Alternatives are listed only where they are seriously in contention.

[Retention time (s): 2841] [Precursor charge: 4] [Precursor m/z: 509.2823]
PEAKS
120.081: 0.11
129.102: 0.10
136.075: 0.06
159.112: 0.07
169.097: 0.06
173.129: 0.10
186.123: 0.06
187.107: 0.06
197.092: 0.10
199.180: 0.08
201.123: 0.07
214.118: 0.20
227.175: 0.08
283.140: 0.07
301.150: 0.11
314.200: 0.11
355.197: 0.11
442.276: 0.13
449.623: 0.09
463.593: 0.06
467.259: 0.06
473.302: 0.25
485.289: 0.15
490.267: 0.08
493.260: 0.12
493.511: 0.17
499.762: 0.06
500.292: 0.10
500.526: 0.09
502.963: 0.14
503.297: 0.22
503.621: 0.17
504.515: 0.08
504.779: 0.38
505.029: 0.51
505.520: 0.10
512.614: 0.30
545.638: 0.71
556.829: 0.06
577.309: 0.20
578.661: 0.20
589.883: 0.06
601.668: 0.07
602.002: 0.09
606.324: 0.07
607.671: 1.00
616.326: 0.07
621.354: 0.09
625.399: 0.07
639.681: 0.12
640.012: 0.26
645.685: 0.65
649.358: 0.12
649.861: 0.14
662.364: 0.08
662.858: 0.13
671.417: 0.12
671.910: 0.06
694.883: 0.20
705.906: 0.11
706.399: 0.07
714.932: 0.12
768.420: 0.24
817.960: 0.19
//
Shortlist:
- VNSVVFFEITRDGKPLGR: almost certain, 99%
Mods: none
Elemental formula: C92H148N26O26
Calculated mass: 2033.1058 Da
Error: -2.8 ppm
Assigned peaks:
  120.081 imm F
  159.112 SV-CO internal
  169.097 SV-H2O internal
  186.123 a2
  187.107 SV internal
  197.092 b2-NH3
  214.118 b2
  283.140 b3-H2O
  301.150 b3
  314.200 y6++
  442.276 y4
  463.593 y12+++
  500.292 y9++
  504.779 precursor-H2O++++
  505.029 precursor-NH3++++
  512.614 y13+++
  545.638 y14+++
  556.829 y10++
  578.661 y15+++
  601.668 b16+++
  602.002 b16+++ isotope
  607.671 y16+++
  621.354 y11++
  645.685 y17+++
  694.883 y12++
  768.420 y13++
  817.960 y14++

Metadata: Experimental condition: run type: standard. Fragmentation: HCD. Origin: chemical peptide synthesis.